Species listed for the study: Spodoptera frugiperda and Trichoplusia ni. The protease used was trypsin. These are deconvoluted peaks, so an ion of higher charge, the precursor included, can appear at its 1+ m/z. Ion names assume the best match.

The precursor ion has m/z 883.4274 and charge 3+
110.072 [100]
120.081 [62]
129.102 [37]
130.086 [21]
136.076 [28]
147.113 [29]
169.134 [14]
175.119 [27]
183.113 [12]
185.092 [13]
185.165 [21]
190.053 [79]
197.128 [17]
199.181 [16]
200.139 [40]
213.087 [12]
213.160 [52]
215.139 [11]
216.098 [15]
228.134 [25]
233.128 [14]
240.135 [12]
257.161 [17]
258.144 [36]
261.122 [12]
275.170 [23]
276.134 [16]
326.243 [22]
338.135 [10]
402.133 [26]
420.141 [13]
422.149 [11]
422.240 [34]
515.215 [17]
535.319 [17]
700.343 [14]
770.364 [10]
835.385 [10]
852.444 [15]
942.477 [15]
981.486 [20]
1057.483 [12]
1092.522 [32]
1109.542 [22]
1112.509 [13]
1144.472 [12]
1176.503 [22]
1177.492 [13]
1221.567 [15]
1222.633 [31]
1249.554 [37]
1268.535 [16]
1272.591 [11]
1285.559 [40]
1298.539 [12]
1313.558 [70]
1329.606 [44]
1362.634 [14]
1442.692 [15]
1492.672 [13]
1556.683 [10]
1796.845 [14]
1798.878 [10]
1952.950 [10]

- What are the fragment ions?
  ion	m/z
imm H	110.072
imm F	120.081
y1-18	129.102
y1-17	130.086
imm Y	136.076
y1	147.113
b1	190.053
internal-TL-18	197.128
internal-TL	215.139
internal-TN	216.098
y2-18	257.161
y2-17	258.144
y2	275.170
internal-FQ	276.134
b3-18	402.133
b3	420.141
y3	422.240
b4-18	515.215
y4	535.319
b12^2+	770.364
y7	852.444
y8	981.486
b17^2+	1057.483
y9-17	1092.522
y9	1109.542
b9	1176.503
y10	1222.633
b10-64	1249.554
a10	1285.559
b10	1313.558
b11-64	1362.634
b14	1796.845
y15-17	1798.878
y16	1952.950

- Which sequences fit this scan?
  1. [+42.0106]-M[+15.9949]ETLYHQTNHLIQETSELFQK, high, 99%